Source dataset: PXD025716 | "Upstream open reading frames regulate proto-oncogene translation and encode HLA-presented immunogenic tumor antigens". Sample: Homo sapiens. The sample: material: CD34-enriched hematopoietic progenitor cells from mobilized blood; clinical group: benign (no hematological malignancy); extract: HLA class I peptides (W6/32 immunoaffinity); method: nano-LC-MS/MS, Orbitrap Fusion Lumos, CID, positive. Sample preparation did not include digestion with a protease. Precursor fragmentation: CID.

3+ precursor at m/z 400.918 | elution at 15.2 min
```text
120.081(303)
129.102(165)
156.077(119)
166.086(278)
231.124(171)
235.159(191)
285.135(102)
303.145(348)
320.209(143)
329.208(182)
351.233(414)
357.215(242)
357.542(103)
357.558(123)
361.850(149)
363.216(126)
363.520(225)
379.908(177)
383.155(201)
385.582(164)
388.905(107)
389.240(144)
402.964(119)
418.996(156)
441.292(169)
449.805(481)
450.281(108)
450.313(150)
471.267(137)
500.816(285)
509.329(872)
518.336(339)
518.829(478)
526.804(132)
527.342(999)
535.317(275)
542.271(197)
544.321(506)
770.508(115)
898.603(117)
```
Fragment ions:
166.086 → y1
303.145 → y2
544.321 → y4
329.208 → y5^2+
770.508 → b6
898.603 → b7
449.805 → b7^2+
518.336 → b8^2+
285.135 → y2-18
320.209 → b5-18^2+
441.292 → b7-17^2+
509.329 → b8-18^2+
120.081 → imm. F
Candidate: KRMKIIKHF
ID confidence: secure, 99%
Close rivals: none
PTMs: none
Calculated mass: 1199.7325 Da
Explained intensity: 40%
Cleavages seen: 5 of 8
Stretches of unproven order: K1-K4